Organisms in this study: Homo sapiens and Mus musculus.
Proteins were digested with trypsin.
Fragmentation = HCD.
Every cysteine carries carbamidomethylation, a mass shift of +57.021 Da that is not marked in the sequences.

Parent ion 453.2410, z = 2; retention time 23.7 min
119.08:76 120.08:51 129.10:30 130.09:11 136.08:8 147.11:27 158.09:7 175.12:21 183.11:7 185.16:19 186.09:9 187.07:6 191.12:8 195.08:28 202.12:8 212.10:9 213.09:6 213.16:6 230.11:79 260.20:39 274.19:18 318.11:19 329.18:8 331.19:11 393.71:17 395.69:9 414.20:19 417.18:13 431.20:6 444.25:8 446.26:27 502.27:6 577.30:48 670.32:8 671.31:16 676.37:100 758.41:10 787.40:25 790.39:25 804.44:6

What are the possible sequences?
TQVMGEIK, probability 0.99

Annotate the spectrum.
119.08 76 none
120.08 51 none
129.10 30 y1-H2O
130.09 11 y1-NH3
136.08 8 none
147.11 27 y1
158.09 7 none
175.12 21 none
183.11 7 none
185.16 19 none
186.09 9 none
187.07 6 int(GE)
191.12 8 none
195.08 28 none
202.12 8 a2
212.10 9 b2-H2O
213.09 6 b2-NH3
213.16 6 none
230.11 79 b2
260.20 39 y2
274.19 18 none
318.11 19 int(MGE)
329.18 8 b3
331.19 11 none
393.71 17 y7-H2O++
395.69 9 none
414.20 19 none
417.18 13 int(VMGE)
431.20 6 int(MGEI)
444.25 8 none
446.26 27 y4
502.27 6 none
577.30 48 y5
670.32 8 none
671.31 16 none
676.37 100 y6
758.41 10 none
787.40 25 y7-NH3
790.39 25 none
804.44 6 none